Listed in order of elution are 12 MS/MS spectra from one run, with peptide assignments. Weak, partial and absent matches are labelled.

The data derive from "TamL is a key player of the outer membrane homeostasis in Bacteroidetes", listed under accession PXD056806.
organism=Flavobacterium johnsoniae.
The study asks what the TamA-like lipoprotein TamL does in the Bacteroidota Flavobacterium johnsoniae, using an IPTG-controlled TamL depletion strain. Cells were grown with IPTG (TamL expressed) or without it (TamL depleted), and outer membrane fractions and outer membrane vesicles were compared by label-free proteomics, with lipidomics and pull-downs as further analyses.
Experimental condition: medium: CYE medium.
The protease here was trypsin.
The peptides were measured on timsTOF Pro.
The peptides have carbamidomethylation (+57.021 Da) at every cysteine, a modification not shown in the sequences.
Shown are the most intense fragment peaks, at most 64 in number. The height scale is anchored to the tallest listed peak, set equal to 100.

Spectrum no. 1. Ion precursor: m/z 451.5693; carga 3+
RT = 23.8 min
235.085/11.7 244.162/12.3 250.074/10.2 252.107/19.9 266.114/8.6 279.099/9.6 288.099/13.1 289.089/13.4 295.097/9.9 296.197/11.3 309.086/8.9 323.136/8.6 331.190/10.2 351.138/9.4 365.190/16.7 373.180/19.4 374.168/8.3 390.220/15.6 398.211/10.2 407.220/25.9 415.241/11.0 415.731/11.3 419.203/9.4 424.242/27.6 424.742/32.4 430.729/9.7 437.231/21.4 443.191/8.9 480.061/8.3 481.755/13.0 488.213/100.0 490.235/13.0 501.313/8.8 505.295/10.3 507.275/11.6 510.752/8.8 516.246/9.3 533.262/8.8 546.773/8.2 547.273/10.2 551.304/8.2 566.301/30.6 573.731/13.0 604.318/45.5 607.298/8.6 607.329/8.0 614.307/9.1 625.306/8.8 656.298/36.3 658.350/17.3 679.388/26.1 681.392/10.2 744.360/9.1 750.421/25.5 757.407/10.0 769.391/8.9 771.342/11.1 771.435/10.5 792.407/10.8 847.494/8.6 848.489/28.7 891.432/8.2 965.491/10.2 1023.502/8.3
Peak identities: 244.16 y(2)+ +PK, 566.30 y(5)+ +NHA, 679.39 y(6)+ +I, 750.42 y(7)+ +A, 847.49 y(8)+ +P, 424.24 y(8)++, 481.76 y(9)++ +D, 415.73 y(8)-NH3++, 604.32 y(11)-NH3++, 373.18 b(3)-H2O+, 374.17 b(3)-NH3+, 488.21 b(4)-H2O+, 656.30 b(6)-H2O+, 769.39 b(7)-H2O+, 510.75 b(9)-H2O++, 365.19 INH internal
Peptide: QVYDPAINHAPK 99%
Molecular formula: C61H93N17O18 | Bonds covered: 6 of 11 | Observed mass: 1351.686 Da

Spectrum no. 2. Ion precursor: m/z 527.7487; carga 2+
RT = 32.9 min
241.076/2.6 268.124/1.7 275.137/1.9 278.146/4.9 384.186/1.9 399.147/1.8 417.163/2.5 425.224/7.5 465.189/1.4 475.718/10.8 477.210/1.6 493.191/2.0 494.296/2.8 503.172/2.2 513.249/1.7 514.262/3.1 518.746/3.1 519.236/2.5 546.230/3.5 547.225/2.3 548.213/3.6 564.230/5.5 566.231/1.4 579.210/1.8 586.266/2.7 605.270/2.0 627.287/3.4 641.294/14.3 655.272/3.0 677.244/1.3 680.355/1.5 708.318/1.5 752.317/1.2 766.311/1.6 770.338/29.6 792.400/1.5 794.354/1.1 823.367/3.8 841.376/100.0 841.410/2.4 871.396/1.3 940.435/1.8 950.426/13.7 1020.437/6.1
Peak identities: 627.29 y(5)+, 841.38 y(7)+ +DV, 940.44 y(8)+ +V, 823.37 y(7)-H2O+, 518.75 prec-H2O++, 519.24 prec-NH3++
Peptide: NVDVFM[Oxidation]DAK 85%
Molecular formula: C45H71N11O16S | Bonds covered: 3 of 8 | Observed mass: 1053.483 Da

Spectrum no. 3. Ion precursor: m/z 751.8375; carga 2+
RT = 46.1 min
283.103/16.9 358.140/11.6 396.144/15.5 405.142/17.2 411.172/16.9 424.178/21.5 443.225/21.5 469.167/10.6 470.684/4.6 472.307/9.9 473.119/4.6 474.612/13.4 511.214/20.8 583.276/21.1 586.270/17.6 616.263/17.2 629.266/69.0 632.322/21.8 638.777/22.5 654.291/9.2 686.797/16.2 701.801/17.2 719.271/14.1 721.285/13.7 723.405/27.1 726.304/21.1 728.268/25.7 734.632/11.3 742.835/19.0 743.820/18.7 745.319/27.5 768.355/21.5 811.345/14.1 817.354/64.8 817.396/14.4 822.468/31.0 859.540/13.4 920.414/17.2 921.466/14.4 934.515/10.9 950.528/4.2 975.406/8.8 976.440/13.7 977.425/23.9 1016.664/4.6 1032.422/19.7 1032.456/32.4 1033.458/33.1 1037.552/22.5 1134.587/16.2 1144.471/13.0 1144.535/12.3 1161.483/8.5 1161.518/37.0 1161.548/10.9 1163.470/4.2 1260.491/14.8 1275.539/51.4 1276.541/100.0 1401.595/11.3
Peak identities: 654.29 y(5)+, 817.35 y(6)+ +Y, 975.41 y(8)+ +GT, 1032.46 y(9)+ +G, 1161.48 y(10)+ +E, 1275.54 y(11)+ +N, 1144.47 y(10)-NH3+, 629.27 y(11)-H2O++, 511.21 b(5)-NH3+, 742.84 prec-H2O++, 1033.46 y(9)+ 13C
Peptide: NINEGGTYFDNMK 99%
Molecular formula: C64H95N17O23S | Bonds covered: 6 of 12 | Observed mass: 1501.660 Da

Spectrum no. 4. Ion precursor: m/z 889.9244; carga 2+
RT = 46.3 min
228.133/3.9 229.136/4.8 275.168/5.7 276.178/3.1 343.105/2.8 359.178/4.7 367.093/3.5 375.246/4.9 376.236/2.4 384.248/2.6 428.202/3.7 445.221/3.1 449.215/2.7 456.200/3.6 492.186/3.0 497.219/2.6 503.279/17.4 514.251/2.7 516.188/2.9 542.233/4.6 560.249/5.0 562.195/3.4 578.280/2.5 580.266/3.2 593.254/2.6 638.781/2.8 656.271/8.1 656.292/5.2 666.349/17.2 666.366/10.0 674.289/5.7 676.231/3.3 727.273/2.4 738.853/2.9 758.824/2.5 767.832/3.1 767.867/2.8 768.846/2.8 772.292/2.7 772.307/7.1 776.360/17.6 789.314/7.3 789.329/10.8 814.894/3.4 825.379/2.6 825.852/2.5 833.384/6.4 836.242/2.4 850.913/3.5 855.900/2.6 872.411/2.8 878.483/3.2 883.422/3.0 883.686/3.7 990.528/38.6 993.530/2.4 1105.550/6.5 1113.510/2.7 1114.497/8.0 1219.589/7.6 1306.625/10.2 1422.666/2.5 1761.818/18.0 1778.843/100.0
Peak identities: 275.17 y(2)+ +QK, 503.28 y(4)+ +EV, 666.35 y(5)+ +Y, 990.53 y(8)+ +PNL, 1105.55 y(9)+ +D, 1219.59 y(10)+ +N, 1306.63 y(11)+ +S, 776.36 y(13)++ +MN, 833.38 y(14)++ +N, 228.13 b(2)+ +IN, 359.18 b(3)+ +M, 560.25 b(5)+ +NS, 674.29 b(6)+ +N, 789.31 b(7)+ +D, 1113.51 b(10)+ +PNL, 767.83 y(13)-NH3++, 456.20 b(4)-NH3+, 542.23 b(5)-H2O+, 656.29 b(6)-H2O+, 772.29 b(7)-NH3+, 1778.84 prec+
Peptide: INMNSNDPNLYEVQK 99%
Molecular formula: C75H119N21O27S | Bonds covered: 10 of 14 | Observed mass: 1777.834 Da

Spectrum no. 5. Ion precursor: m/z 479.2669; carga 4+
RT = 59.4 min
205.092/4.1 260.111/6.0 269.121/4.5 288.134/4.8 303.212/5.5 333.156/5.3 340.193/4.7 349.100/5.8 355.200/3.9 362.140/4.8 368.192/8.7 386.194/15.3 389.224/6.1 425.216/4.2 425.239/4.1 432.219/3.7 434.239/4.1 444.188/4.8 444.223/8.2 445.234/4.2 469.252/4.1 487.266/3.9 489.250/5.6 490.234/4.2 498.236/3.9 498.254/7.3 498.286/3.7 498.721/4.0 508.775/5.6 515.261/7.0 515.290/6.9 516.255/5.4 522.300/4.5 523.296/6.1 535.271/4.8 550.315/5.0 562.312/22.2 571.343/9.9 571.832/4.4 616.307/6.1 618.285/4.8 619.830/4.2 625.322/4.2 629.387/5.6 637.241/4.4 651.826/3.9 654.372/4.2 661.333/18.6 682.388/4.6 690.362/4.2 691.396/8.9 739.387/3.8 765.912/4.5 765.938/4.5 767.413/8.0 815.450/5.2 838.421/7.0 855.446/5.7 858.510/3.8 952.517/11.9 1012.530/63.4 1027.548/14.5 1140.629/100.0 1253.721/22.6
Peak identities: 303.21 y(2)+ +RK, 515.29 y(4)+ +PD, 522.30 y(8)++, 1140.63 y(9)+ +P, 1253.72 y(10)+ +I, 691.40 y(11)++ +Q, 815.45 y(13)++ +TF, 661.33 b(7)+, 654.37 y(5)-NH3+, 562.31 y(9)-NH3++, 682.39 y(11)-H2O++, 368.19 b(5)-H2O+, 515.26 b(6)-H2O+
Peptide: VGGATFQIPMQIRPDRK 90%
Molecular formula: C84H140N26O23S | Bonds covered: 7 of 16 | Observed mass: 1913.038 Da

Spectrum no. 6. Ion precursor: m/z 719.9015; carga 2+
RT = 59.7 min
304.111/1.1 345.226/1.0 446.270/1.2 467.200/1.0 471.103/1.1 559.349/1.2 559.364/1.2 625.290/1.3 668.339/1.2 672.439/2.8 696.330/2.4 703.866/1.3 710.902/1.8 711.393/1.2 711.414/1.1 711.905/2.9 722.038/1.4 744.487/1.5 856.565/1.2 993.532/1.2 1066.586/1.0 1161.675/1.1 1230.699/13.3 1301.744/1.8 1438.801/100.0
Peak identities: 345.23 y(3)+ +IGR, 446.27 y(4)+ +T, 559.35 y(5)+ +I, 672.44 y(6)+ +I, 856.57 y(8)+ +LA, 1230.70 y(12)+, 1301.74 y(13)+ +A, 696.33 b(7)+, 993.53 b(10)+ +AII, 668.34 a(7)+, 710.90 prec-H2O++, 711.39 prec-NH3++, 1438.80 prec+
Peptide: HAASSELAIITIGR 99%
Molecular formula: C62H107N19O20 | Bonds covered: 8 of 13 | Observed mass: 1437.788 Da

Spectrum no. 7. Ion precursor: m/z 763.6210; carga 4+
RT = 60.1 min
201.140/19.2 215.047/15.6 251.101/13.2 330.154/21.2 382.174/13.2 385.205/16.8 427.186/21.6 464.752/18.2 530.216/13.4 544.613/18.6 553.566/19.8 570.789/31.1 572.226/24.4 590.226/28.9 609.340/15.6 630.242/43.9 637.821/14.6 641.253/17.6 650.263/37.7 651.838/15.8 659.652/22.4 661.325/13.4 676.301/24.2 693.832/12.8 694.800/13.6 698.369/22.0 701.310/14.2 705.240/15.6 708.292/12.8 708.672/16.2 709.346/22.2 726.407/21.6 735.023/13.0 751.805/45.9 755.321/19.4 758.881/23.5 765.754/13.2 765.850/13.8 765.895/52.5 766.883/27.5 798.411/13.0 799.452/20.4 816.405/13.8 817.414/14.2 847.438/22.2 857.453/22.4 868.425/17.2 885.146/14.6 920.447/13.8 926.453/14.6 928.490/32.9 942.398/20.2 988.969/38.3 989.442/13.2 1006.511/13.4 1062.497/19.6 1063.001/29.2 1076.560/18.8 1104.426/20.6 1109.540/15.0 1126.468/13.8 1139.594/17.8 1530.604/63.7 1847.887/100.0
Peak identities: 868.43 y(8)+, 1139.59 y(11)+ +GTI, 651.84 y(12)++ +Y, 709.35 y(13)++ +D, 765.90 y(14)++ +I, 816.41 y(15)++ +T, 544.61 y(15)+++, 1847.89 y(17)+ +SE, 988.97 y(18)++ +E, 659.65 y(18)+++, 1062.50 y(19)++ +F, 708.67 y(19)+++, 726.41 b(8)+, 857.45 b(9)+ +M, 928.49 b(10)+ +A, 464.75 b(10)++, 1063.00 y(19)++ 13C
Peptide: VAKIEGAGMAFESETIDYGTIAHNADGKR 90%
Molecular formula: C131H207N37O45S | Bonds covered: 11 of 28 | Observed mass: 3050.455 Da

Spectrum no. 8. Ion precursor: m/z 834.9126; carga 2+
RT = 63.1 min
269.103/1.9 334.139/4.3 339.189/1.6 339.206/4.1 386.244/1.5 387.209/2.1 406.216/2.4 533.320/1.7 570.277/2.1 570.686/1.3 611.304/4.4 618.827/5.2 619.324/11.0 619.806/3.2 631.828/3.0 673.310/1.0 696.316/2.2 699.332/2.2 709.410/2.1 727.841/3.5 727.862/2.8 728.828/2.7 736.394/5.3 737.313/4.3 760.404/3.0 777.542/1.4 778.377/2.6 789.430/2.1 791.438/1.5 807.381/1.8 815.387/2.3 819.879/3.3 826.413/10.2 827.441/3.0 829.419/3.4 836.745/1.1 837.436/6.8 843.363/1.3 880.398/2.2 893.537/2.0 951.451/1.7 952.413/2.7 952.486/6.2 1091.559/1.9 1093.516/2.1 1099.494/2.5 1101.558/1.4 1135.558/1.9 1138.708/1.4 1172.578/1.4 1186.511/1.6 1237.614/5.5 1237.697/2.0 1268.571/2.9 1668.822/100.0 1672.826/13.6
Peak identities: 789.43 y(7)+, 952.49 y(8)+ +Y, 618.83 y(10)++ +HF, 727.84 y(12)++ +SM, 778.38 y(13)++ +T, 570.28 b(5)+, 880.40 b(7)+ +FY, 951.45 b(8)+ +A, 386.24 y(4)-H2O+, 699.33 b(6)-H2O+, 696.32 b(12)-H2O++, 826.41 prec-NH3++, 1668.82 prec+
Peptide: LTSMHFYAWQSGLK 90%
Molecular formula: C78H113N19O20S | Bonds covered: 7 of 13 | Observed mass: 1667.811 Da

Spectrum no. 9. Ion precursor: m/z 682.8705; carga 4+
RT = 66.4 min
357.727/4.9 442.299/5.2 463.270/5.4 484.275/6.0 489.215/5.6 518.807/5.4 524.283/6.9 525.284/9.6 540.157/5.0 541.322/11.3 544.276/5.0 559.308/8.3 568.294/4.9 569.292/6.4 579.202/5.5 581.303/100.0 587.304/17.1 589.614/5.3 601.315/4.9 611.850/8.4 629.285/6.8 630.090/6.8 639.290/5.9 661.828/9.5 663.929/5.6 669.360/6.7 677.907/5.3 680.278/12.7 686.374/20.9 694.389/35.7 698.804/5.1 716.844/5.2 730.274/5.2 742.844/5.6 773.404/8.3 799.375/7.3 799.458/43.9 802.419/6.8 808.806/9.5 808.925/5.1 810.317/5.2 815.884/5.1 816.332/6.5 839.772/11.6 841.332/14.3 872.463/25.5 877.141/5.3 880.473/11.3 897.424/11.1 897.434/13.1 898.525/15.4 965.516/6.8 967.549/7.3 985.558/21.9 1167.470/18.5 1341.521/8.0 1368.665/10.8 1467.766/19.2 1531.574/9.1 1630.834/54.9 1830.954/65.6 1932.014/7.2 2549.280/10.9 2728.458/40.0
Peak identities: 1467.77 y(12)+, 1630.83 y(13)+ +Y, 544.28 y(13)+++, 1830.95 y(15)+ +SL, 965.52 y(16)++ +V, 877.14 y(22)+++, 442.30 b(4)+, 686.37 b(6)+ +DE, 799.46 b(7)+ +I, 898.53 b(8)+ +V, 985.56 b(9)+ +S, 872.46 b(15)++, 967.55 b(9)-H2O+, 484.28 b(9)-H2O++, 2728.46 prec+
Peptide: VITKDEIVSLYMDHVLEKDQKPK 90%
Molecular formula: C122H202N30O38S | Bonds covered: 9 of 22 | Observed mass: 2727.453 Da
Apparently also in the isolation window: YNRYEDYYWIGVSYR [z=3] - 524.28 y(4)+, 581.30 y(5)+, 694.39 y(6)+, 880.47 y(7)+, 1167.47 b(8)+

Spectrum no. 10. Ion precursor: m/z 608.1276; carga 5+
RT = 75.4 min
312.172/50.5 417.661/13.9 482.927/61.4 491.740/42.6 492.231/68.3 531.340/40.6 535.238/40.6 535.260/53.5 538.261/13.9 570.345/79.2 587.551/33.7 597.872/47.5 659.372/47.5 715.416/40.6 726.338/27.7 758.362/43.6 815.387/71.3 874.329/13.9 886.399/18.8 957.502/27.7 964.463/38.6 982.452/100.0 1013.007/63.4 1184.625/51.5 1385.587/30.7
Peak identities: 982.45 y(8)+, 491.74 y(8)++, 659.37 b(6)+, 964.46 y(8)-H2O+
Peptide: TLPYIALVTKPGVTMADLGIPDDNEHKK 60%
Observed mass: 3035.602 Da

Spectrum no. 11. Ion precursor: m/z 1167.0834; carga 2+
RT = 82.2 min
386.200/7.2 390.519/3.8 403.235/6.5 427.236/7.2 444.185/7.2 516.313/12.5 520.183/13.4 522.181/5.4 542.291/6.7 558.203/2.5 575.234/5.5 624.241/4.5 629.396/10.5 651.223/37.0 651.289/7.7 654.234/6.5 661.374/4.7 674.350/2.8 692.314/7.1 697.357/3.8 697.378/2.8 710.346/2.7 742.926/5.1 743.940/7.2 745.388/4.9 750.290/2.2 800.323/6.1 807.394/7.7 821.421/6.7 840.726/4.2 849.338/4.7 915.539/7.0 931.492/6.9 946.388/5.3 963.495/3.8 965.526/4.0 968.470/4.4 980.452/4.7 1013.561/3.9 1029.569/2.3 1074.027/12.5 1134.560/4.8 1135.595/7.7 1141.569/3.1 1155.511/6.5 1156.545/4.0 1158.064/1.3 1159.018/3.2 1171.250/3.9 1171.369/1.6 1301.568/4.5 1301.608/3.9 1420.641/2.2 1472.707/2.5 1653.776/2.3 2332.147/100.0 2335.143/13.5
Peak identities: 403.24 y(3)+ +QQK, 516.31 y(4)+ +I, 629.40 y(5)+ +I, 742.93 y(13)++, 520.18 b(4)+, 651.22 b(5)+ +M, 849.34 b(7)+ +PT, 946.39 b(8)+ +P, 386.20 y(3)-NH3+, 1158.06 prec-H2O++
Peptide: SDWMMPTPFVLNDAVIIQQK 75% or SDWMMPTPFVLNDAVLIQQK 15%
Observed mass: 2332.152 Da

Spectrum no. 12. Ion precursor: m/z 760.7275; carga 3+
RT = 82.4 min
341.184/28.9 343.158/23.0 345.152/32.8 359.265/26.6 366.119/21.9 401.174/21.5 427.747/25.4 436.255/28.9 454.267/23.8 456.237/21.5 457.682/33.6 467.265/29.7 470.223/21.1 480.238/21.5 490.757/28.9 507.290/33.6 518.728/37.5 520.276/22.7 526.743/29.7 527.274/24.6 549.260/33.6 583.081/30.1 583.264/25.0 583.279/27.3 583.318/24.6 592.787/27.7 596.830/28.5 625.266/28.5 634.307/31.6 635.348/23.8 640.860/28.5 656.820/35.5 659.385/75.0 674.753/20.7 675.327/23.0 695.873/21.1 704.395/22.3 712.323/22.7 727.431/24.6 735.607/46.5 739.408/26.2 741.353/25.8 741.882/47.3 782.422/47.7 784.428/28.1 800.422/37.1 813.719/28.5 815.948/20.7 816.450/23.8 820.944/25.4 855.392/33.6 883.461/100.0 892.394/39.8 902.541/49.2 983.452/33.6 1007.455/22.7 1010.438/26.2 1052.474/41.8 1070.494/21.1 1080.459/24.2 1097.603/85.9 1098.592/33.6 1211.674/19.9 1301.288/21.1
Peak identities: 635.35 y(5)+, 782.42 y(6)+ +F, 883.46 y(7)+ +T, 1097.60 y(9)+ +TL, 741.35 b(7)+, 855.39 b(8)+ +N, 983.45 b(10)+ +AG, 1070.49 b(11)+ +S, 596.83 y(10)-H2O++, 640.86 y(11)-NH3++, 704.40 y(13)-H2O++, 625.27 b(6)-NH3+, 1052.47 b(11)-H2O+
Peptide: DNGNQIVNAGSLTLTFNNLFK 90%
Molecular formula: C100H158N28O33 | Bonds covered: 8 of 20 | Observed mass: 2279.161 Da